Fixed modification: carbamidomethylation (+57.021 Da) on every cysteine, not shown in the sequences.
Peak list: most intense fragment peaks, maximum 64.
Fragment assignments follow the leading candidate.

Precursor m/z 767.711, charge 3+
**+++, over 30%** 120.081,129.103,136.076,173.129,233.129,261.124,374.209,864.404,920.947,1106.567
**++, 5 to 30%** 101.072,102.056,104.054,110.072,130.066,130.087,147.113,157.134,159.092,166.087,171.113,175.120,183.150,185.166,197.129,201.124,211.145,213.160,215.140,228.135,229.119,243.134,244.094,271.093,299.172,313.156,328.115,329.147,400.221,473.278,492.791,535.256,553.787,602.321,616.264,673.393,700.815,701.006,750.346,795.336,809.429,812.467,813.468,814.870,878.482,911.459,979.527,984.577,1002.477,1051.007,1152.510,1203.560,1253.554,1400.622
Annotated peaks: imm(E) (102.056), imm(M) (104.054), imm(F) (120.081), y1-H2O (129.103), y1-NH3 (130.087), imm(Y) (136.076), y1 (147.113), a2 (173.129), int LP-CO (183.150), int LV-CO (185.166), b2 (201.124), int LP (211.145), int LV (213.160), int VE (229.119), int PY-CO (233.129), int PY (261.124), int LPY (374.209), int PYLV (473.278), y4 (535.256), int PYLVE (602.321), b6 (673.393), y11(2+) (700.815), y17(3+) (701.006), y12(2+) (750.346), y6 (795.336), y13(2+) (814.870), y14(2+) (864.404), y15(2+) (920.947), y16(2+) (1002.477), y17(2+) (1051.007), y9 (1152.510), y10 (1253.554), y11 (1400.622)
Proposed sequence: SLPYLVEVFTNDKMEECVK, 0.99
Mods: only the fixed ones
Calculated monoisotopic mass: 2300.1069 Da
Intensity explained: 68%
Protein's organism: Homo sapiens
Observed mass: 2300.111 Da

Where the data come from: The analysed material came from Homo sapiens. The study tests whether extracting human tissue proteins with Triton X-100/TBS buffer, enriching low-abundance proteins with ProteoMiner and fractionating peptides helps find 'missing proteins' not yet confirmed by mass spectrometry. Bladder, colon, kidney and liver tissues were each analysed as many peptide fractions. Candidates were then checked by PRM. The sample: material: bladder tissue; method: LC-MS/MS, Q Exactive HF. Peptides were produced with trypsin as the protease. The experiment used HCD for fragmentation.